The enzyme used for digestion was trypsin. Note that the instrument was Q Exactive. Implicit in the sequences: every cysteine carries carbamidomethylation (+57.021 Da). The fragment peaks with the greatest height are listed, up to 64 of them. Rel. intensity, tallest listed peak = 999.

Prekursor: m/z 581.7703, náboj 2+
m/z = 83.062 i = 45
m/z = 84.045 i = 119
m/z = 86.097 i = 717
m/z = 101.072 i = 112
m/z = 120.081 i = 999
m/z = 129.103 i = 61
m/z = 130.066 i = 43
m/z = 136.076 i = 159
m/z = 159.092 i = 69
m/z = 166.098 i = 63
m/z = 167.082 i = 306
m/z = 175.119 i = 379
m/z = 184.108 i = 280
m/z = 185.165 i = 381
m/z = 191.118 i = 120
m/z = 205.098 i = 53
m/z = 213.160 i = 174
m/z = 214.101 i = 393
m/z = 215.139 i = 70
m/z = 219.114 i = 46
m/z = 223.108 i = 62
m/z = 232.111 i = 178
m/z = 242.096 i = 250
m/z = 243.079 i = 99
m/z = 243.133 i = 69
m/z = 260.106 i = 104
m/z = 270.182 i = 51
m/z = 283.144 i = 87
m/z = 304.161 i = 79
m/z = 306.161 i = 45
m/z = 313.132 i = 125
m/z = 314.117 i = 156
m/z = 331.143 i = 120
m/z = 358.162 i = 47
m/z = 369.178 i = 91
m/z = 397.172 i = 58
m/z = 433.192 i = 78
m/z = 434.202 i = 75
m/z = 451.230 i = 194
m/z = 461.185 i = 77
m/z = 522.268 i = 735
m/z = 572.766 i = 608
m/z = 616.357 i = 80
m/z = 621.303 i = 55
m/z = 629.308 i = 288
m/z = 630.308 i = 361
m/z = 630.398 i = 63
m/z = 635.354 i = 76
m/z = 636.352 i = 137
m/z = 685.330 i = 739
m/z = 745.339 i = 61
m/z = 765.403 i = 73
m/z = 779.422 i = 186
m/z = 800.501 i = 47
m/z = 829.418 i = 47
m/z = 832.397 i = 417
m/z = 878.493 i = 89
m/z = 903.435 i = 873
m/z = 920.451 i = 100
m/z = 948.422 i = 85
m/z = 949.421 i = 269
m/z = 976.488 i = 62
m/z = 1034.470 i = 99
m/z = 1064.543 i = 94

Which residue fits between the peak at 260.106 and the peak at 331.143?
The match is alanine (A): gap 71.037, residue mass 71.037.

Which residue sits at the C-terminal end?
It is arginine (R).

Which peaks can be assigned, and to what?
175.119: y1 +R; 304.161: y2 +E; 451.230: y3 +F; 522.268: y4 +A; 685.330: y5 +Y; 832.397: y6 +F; 903.435: y7 +A; 1034.470: y8 +M; 260.106: b2 +QM; 331.143: b3 +A; 434.202: y3-NH3; 242.096: b2-H2O; 243.079: b2-NH3; 313.132: b3-H2O; 314.117: b3-NH3; 461.185: b4-NH3; 101.072: a1; 232.111: a2; 572.766: precursor-H2O 2+; 191.118: internal AF-CO; 219.114: internal AF; 84.045: immonium E-H2O; 120.081: immonium F; 136.076: immonium Y

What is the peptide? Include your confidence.
QMAFYAFER [99%]

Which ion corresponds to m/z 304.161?
Peak at m/z 304.161, assigned y2: the last 2 residues (ER), charge 1+.

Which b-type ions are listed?
b2 and b3.